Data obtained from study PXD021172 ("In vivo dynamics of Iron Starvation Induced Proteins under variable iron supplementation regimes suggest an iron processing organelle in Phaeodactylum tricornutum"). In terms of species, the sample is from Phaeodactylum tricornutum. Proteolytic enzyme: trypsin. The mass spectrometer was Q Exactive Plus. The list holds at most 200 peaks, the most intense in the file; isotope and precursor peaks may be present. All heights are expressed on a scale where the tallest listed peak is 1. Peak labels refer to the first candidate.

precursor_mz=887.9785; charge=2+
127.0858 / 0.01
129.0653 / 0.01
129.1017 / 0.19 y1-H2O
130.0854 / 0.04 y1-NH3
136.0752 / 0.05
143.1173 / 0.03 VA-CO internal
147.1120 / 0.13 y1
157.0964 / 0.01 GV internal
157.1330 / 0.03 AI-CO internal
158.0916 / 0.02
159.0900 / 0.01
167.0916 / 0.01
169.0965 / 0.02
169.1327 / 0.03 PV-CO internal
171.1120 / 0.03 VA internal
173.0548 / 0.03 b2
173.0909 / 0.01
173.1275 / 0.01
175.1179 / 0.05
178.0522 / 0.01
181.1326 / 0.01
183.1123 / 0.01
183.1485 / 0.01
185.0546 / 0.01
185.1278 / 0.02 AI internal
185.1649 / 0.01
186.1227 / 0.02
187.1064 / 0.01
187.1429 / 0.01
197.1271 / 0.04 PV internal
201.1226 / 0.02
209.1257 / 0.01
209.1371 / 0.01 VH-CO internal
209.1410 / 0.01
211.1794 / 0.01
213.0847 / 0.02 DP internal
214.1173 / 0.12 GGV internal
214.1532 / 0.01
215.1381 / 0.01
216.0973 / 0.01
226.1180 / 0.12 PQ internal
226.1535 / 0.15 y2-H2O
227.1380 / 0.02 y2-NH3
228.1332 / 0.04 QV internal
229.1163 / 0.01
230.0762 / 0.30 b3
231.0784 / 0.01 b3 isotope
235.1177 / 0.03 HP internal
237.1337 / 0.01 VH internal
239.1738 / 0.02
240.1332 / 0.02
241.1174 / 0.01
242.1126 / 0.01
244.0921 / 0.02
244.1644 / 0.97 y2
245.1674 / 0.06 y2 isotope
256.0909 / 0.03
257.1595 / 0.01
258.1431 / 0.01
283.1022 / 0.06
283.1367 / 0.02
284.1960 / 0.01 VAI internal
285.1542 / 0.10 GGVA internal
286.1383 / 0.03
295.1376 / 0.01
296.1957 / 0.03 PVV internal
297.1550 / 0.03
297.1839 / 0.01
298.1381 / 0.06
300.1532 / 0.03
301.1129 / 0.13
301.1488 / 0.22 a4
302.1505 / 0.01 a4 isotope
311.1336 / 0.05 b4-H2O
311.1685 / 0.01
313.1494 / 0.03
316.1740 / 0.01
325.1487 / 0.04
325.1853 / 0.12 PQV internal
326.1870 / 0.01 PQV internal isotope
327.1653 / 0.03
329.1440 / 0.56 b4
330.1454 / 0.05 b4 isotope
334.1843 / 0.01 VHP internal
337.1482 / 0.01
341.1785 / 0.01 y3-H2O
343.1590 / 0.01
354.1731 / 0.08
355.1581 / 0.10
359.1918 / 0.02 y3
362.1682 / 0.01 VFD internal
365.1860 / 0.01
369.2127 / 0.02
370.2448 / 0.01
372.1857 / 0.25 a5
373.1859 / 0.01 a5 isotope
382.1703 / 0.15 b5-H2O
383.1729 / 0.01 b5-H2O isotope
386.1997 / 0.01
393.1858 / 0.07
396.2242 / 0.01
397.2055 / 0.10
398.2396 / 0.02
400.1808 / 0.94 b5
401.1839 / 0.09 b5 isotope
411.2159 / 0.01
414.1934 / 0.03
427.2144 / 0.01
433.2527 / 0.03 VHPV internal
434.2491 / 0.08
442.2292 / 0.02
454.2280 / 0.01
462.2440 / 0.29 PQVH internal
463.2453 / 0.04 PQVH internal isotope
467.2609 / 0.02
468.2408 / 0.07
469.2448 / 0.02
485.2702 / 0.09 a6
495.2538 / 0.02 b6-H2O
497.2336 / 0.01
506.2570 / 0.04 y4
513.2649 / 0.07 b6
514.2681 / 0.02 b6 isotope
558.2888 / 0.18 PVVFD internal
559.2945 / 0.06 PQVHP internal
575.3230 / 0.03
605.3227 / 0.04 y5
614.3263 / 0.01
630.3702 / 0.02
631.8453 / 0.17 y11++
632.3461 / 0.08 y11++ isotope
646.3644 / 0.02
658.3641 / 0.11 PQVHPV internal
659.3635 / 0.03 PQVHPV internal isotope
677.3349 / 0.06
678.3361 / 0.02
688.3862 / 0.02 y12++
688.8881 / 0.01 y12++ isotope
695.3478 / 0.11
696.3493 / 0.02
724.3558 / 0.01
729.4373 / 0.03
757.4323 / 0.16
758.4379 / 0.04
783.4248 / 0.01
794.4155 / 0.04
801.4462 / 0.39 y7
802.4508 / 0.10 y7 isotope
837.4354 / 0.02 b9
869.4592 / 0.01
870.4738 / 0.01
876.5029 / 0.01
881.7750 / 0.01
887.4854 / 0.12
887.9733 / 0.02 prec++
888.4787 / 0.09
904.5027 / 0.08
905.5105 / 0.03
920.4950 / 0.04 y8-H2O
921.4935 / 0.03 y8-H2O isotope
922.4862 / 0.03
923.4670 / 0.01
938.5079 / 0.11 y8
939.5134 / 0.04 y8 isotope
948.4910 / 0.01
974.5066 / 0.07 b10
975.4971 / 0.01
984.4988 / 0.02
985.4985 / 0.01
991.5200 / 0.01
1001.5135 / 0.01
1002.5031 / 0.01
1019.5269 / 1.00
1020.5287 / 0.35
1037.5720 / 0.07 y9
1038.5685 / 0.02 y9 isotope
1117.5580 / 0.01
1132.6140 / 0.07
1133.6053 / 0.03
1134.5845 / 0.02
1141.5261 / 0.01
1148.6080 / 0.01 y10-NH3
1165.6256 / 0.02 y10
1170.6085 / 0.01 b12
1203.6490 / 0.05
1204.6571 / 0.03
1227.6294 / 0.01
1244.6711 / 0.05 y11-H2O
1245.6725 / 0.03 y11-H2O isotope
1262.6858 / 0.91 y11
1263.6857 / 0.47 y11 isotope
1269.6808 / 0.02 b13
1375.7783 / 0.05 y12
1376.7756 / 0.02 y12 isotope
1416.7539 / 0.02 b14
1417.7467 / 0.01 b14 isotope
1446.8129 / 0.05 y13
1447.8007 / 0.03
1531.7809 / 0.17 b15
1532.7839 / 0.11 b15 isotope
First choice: DGGVAIPQVHPVVFDPK
Probability correct: 0.99
Other contenders: none found
Chemical formula: C82H127N21O23; Monoisotopic mass: 1773.9414 Da; Mass error: +0.6 ppm; Bonds covered: 14 of 16; From protein: Carbonic anhydrase (ptca2, Q5W8G5); Position in protein: 223-239; Neutral mass: 1773.942 Da; Residues whose order the peaks leave open: D1-G2, P11-V12